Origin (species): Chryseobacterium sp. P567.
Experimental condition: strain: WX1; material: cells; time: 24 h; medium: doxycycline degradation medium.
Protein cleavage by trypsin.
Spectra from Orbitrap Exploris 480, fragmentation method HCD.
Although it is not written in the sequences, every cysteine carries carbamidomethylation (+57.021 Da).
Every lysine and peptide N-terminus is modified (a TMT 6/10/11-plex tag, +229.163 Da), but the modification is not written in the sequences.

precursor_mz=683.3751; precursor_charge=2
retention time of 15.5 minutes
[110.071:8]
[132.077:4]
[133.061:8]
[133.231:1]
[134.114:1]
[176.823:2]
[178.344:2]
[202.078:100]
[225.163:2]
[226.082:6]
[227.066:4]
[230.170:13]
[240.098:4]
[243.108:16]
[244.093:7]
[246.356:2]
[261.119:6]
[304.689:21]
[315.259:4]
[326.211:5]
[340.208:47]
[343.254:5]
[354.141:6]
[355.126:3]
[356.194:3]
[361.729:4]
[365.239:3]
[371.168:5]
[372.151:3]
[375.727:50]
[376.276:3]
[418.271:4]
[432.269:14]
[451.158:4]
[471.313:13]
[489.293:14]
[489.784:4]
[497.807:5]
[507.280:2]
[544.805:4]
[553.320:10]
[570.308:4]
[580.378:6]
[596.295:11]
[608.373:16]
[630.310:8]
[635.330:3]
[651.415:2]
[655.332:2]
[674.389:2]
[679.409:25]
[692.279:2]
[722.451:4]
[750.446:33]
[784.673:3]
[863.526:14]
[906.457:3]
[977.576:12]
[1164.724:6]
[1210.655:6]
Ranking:
#1 LQHAAINQQN [almost certain, 99%]
PTMs: only the fixed ones
Formula: C55[13C]4H97N18[15N]O18
Error: -0.5 ppm
Matched intensity: 50%
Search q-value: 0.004
Measured neutral mass: 1364.736 Da
Peptide ends: one end was not made by the enzyme
Order not shown by the fragments: none
Fragment ions: b5(2+) 375.727; b5 750.446; b4 679.409; b3 608.373; y2-H2O 243.108; b7(2+) 489.293; b6 863.526; b6(2+) 432.269; tag ion 230.170; b2 471.313; b7 977.576; b8(2+) 553.320; H immonium 110.071; y1 133.061; y2-NH3 244.093; a3 580.378; y2 261.119; b1 343.254; y3-H2O 371.168; b8-NH3(2+) 544.805; a1 315.259; a5 722.451; y3-NH3 372.151; internal-INQ 356.194; a4 651.415